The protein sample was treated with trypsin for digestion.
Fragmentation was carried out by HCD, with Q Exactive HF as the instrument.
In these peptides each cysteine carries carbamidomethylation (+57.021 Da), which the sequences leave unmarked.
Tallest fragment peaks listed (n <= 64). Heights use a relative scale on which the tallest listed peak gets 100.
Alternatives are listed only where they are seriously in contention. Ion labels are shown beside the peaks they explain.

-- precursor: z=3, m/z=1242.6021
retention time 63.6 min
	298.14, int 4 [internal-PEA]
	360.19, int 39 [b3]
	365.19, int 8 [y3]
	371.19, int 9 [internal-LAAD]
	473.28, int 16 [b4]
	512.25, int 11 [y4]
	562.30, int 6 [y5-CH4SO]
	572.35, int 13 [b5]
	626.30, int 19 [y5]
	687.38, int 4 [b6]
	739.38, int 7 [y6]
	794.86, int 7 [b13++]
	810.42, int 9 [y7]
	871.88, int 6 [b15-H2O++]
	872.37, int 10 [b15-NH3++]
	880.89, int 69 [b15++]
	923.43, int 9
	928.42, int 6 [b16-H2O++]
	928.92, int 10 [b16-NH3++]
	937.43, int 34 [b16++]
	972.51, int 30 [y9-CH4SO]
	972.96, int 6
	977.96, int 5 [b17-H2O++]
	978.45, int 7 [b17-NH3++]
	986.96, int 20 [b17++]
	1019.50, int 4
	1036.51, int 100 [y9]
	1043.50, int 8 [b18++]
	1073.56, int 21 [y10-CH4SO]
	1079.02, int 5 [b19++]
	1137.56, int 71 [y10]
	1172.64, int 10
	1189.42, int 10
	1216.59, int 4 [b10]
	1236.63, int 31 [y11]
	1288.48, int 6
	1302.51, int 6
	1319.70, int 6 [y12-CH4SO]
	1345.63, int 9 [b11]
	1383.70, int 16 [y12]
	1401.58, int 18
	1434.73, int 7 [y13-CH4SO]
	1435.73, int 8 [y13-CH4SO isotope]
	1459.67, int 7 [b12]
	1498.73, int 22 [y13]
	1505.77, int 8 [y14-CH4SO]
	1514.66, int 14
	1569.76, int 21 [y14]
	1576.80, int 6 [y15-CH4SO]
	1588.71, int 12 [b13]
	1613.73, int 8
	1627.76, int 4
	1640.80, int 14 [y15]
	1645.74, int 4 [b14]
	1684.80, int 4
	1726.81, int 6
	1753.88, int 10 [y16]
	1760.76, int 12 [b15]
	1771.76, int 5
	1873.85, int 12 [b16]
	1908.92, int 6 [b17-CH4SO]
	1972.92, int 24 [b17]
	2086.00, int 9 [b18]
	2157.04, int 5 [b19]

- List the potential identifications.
  M[Oxidation]VILVDEEDRENEGDLVLAADFVTPEAINFM[Oxidation]AK
Confidence in the match: 0.99

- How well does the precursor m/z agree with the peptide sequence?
  -0.2 ppm, based on a calculated m/z of 1242.6023.

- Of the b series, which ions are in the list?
  b3, b4, b5, b6, b10, b11, b12, b13, b14, b15, b16, b17, b18 and b19.

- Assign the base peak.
  The ion at m/z 1036.51 is y9, corresponding to the last 9 residues (PEAINFMAK), charge 1+.